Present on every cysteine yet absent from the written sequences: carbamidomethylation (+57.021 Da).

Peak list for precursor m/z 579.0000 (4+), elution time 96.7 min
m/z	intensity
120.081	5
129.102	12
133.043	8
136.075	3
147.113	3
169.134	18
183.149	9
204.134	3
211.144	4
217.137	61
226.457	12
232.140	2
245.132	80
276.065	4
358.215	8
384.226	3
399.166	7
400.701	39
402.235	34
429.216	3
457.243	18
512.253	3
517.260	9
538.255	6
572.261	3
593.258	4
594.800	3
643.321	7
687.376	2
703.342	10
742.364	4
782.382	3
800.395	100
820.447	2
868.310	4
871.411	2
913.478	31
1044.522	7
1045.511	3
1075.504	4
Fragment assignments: 120.08: imm(F), 129.10: y1-H2O, 133.04: imm(C(cam)), 136.08: imm(Y), 147.11: y1, 429.22: y11³⁺, 538.26: y9²⁺, 572.26: y4, 593.26: b5, 594.80: y10²⁺, 643.32: y11²⁺, 742.36: y6, 868.31: b7, 871.41: y7, 1075.50: y9
Peptide candidates:
- KEGYDCDCPLGFEGLHCQK, probability 0.90
Matched intensity: 13% | Backbone bonds with an ion: 9 of 18 | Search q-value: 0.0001 | From protein: Pikachurin (EGFLAM, Q63HQ2) | Residues: 803-821 | Organism: Homo sapiens | Precursor neutral mass: 2311.971 Da | Stretches of unproven order: K1-D5, C6-D7, G11-F12, G14-L15, H16-Q18

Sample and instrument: The sample was sourced from Homo sapiens. Sample conditions: material: decellularized placental extracellular matrix. Cleaved with trypsin. Run on Orbitrap Exploris 480.